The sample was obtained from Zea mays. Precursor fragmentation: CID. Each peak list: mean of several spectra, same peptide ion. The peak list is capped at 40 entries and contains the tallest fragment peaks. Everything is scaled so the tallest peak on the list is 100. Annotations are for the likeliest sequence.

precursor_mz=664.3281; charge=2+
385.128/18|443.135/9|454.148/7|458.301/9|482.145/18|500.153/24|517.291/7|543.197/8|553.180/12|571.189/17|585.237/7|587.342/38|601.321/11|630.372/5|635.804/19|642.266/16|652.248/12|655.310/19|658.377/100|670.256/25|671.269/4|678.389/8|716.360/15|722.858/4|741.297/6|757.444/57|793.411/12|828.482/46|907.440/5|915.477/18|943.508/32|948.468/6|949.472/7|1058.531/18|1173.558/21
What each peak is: y4 (458.301), y5 (587.342), y6 (658.377), y7 (757.444), y8 (828.482), y9 (943.508), y10 (1058.531), y11 (1173.558), y12²⁺ (635.804), b4 (385.128), b5 (500.153), b6 (571.189), b7 (670.256), b8 (741.297), b5-H2O (482.145), b6-H2O (553.180), b7-H2O (652.248), a6 (543.197), a7 (642.266), precursor-H2O²⁺ (655.310), internal-PDDD (443.135), b7 13C (671.269)
Proposed peptides: {"GPDDDAVAEALVR": "99%"}
PTMs: none; Bond coverage: 9 of 12; Residues the ladder does not order: A10-R13